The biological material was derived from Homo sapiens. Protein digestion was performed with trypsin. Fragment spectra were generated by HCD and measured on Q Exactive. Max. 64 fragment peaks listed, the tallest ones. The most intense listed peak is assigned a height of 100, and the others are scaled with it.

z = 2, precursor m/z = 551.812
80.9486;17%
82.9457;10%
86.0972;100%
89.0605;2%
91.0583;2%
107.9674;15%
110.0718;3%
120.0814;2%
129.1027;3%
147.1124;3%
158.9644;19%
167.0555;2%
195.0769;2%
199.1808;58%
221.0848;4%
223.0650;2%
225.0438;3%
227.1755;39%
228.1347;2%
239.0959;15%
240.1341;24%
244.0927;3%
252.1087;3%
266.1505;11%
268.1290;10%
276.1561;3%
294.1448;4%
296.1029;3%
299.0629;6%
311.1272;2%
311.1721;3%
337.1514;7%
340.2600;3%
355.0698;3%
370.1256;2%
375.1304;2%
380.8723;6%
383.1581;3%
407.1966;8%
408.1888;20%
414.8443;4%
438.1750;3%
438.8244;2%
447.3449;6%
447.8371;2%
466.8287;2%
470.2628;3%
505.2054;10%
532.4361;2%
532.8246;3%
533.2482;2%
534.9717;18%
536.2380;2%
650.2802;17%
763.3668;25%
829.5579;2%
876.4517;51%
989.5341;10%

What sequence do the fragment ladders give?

Neutral mass 1101.609 Da (precursor m/z 551.812, 2+).

From the C-terminus, the y series, with water plus one proton (19.018) as its origin:
y1 147.1124: +128.0946 = K
y2 276.1561: +129.0437 = E
y3 407.1966: +131.0405 = M
y4 536.2380: +129.0414 = E
y5 650.2802: +114.0422 = N
y6 763.3668: +113.0866 = L/I
y7 876.4517: +113.0849 = L/I
y8 989.5341: +113.0824 = L/I
Gap between the last y ion and the whole peptide (MH+): 113.08 = L/I

The b series goes from the N-terminus, and its starting value is a proton (1.007):
b2 227.1755: +226.1682 = a gap consistent with L/I + L/I
b3 340.2600: +113.0845 = L/I

Calculated mass 1101.610 Da; matched peptide ILLLNEMEK. The mass differences alone cannot distinguish L from I.

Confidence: very strong, 99%
Interpreted peaks:
86.0972 immonium L/I
129.1027 y1-H2O
147.1124 y1
199.1808 a2
227.1755 b2
228.1347 int. LN
244.0927 int. NE
276.1561 y2
340.2600 b3
407.1966 y3
470.2628 int. LLNE
536.2380 y4
650.2802 y5
763.3668 y6
876.4517 y7
989.5341 y8